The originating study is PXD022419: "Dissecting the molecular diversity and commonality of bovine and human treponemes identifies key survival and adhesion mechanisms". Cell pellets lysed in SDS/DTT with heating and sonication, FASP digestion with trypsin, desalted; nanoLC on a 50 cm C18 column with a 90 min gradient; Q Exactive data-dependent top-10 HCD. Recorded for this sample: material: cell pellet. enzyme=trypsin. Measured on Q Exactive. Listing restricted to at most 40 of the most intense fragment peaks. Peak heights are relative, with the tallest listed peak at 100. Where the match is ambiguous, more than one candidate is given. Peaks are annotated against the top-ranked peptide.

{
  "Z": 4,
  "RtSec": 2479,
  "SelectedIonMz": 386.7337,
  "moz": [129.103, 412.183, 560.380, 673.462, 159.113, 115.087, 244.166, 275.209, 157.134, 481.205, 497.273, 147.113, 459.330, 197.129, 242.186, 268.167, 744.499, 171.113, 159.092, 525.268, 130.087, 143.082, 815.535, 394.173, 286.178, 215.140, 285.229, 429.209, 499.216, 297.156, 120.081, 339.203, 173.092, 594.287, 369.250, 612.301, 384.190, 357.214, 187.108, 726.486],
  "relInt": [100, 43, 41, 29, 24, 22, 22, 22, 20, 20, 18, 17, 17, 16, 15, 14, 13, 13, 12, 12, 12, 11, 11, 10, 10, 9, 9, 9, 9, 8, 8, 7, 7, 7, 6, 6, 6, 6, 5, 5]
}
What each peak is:
- 147.11: y1
- 275.21: y2
- 459.33: y4
- 560.38: y5
- 673.46: y6
- 744.50: y7
- 815.54: y8
- 129.10: y1-H2O
- 130.09: y1-NH3
- 726.49: y7-H2O
- 297.16: b3-H2O
- 412.18: b4-H2O
- 525.27: b5-H2O
- 612.30: b6-H2O
- 268.17: internal ALT-H2O
- 286.18: internal ALT
- 357.21: internal KDI
Ranked matches: {"EGKDISVAALTALKK": "99%"}
Chemical formula: C68H122N18O22
Precursor error: +4.9 ppm
Cleavages seen: 7 of 14
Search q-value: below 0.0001
From protein: glycerophosphodiester phosphodiesterase (glpQ, A0A0B7GSJ1)
Precursor neutral mass: 1542.906 Da
Order not shown by the fragments: E1-V7, A12-L13